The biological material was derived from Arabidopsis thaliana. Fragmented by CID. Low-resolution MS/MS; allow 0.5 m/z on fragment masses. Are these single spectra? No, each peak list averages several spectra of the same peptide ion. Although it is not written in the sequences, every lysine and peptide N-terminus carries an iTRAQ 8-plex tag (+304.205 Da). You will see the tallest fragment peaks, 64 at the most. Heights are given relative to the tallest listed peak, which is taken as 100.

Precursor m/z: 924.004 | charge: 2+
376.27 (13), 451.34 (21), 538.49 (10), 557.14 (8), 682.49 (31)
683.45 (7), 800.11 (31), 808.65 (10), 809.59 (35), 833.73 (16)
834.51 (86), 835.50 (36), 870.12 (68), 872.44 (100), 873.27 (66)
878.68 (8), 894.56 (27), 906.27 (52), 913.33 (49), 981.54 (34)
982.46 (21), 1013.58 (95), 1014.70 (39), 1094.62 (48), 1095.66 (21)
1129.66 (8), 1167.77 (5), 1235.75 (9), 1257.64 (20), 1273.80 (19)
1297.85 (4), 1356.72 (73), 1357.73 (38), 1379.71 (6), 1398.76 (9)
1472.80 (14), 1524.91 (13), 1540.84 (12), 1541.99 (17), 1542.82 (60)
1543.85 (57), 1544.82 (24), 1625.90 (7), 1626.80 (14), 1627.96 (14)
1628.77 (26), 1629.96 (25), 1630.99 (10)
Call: ADVEDFLASGSK (confidence 99%)
Chemical formula: C67[13C]14H131N19[15N]2O27
Intensity explained: 42%
Cleavages seen: 9 of 11
Protein: Dihydrolipoyllysine-residue acetyltransferase component 2 of pyruvate dehydrogenase complex, mitochondrial (At3g13930, Q8RWN9)
Location: 279-290
Taxon: Arabidopsis thaliana
Residues whose order the peaks leave open: E4-D5, S9-G10
Explained peaks: 376.27: b1, 451.34: y1, 538.49: y2, 682.49: y4, 683.45: y4 13C, 834.51: b5, 835.50: b5 13C, 981.54: b6, 982.46: b6 13C, 1013.58: y7, 1014.70: y7 13C, 1094.62: b7, 1095.66: b7 13C, 1257.64: y9, 1356.72: y10, 1357.73: y10 13C, 1379.71: b11-NH3